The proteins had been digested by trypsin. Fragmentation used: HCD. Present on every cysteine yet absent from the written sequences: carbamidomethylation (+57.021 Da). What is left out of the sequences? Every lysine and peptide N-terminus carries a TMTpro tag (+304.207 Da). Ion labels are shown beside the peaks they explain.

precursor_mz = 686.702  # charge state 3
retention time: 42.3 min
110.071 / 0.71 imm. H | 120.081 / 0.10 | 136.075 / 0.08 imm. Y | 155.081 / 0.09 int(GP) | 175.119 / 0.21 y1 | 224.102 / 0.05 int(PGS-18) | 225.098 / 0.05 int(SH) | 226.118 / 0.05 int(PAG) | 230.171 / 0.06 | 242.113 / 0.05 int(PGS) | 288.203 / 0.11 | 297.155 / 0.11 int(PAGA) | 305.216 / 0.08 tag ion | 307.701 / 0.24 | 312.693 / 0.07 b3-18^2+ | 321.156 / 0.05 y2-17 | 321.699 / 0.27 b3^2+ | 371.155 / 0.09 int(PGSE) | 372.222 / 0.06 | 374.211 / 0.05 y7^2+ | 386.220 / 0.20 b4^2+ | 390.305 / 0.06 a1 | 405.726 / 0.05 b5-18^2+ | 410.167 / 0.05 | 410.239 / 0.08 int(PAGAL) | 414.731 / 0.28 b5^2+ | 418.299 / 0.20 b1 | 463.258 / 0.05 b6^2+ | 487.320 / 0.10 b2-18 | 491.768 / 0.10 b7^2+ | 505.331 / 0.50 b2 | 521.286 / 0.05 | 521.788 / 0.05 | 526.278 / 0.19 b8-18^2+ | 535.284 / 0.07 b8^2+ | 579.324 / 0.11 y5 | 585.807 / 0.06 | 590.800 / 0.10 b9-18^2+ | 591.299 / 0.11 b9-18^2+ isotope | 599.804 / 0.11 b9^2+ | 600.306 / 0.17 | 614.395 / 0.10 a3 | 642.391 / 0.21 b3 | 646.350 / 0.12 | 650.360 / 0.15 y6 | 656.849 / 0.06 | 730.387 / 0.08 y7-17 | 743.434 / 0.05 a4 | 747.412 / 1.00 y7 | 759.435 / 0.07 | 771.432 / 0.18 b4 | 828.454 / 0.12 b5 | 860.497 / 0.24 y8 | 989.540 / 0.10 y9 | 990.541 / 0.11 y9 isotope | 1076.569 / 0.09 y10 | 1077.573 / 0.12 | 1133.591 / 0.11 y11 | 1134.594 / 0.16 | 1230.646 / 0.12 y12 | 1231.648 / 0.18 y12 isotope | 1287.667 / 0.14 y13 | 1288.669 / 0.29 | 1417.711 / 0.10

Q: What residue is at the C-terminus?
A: Arginine [R].

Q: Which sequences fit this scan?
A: LSHEGPGSELPAGALYR (near certain, 99%)